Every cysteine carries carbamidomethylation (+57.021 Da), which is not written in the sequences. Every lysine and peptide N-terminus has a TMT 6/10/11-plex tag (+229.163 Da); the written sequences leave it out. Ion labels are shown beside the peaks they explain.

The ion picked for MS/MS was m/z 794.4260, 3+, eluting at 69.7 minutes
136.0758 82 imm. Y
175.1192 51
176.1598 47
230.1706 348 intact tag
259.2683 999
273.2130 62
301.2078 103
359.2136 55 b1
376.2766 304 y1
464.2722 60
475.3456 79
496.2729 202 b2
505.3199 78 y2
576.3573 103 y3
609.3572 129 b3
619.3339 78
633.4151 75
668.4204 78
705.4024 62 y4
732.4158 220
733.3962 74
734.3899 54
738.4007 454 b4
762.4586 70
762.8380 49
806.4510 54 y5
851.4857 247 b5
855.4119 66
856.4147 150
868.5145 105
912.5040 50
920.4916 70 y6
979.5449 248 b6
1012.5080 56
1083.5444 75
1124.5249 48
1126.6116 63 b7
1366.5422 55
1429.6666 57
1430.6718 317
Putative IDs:
1) EHIELQFATYNTEAEK	fairly confident, 90%
Monoisotopic mass: 2380.2316 Da; Cleavages seen: 13 of 15; Protein: NADH dehydrogenase-like protein YumB (yumB, O05267); Residues: 139-154; Species: Bacillus subtilis; Neutral mass: 2380.256 Da

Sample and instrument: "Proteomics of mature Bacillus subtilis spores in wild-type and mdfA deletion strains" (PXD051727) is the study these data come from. Sample source (organism): Bacillus subtilis PY79. Sample details: strain: PY79; material: mature spores; extract: high pH reversed-phase peptide fraction; fraction: 3. Proteolysis: trypsin. The instrument used was Orbitrap Fusion.